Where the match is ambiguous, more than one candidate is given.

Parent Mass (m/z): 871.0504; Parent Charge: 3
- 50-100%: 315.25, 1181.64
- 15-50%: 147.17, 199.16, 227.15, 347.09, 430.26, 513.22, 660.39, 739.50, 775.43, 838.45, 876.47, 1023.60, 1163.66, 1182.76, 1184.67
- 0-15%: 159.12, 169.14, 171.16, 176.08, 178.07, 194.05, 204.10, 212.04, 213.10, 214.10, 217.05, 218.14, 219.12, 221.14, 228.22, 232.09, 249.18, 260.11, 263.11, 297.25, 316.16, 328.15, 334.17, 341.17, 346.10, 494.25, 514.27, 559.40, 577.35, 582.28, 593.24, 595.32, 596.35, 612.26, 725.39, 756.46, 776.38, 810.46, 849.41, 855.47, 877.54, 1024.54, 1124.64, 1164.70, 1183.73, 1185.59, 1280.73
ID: not identified

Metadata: Proteolysis: trypsin. The fragmentation method was HCD. Expect fragment mass errors of up to 0.5 m/z.